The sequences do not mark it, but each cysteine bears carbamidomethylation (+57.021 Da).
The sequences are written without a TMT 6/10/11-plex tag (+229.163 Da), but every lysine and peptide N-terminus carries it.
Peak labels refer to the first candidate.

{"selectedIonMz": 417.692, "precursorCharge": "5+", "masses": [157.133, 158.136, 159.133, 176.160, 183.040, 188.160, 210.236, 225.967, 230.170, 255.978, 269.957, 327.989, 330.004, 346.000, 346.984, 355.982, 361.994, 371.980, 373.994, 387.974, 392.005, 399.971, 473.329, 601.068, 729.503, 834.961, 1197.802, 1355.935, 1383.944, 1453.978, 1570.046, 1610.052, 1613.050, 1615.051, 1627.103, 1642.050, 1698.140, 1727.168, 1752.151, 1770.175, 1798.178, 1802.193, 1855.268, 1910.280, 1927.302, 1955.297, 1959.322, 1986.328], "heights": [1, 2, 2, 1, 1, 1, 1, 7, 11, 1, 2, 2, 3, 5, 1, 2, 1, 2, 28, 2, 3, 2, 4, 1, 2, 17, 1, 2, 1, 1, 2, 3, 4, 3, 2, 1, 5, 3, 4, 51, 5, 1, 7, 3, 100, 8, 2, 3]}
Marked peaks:
mz,ion
473.329,y2 +PK
1355.935,y6
729.503,b3 +AAK
230.170,intact tag
Interpretation: AAKPKKAPK - probable, 90%
Modified residues: only the fixed ones; Matched intensity: 6%; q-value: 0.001; Protein's organism: Homo sapiens; Precursor neutral mass: 2083.424 Da

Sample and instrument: Sample species: Homo sapiens. Sample conditions: strain: SPC2 induced pluripotent stem cell line; material: iPSC-derived alveolar epithelial type 2 cells; time: day 113 of differentiation; medium: CK+DCI medium, 3D Matrigel alveolospheres. The protease here was trypsin. Recorded on Q Exactive HF-X. Where isotope peaks gave a fragment's charge, it was converted to its singly charged m/z.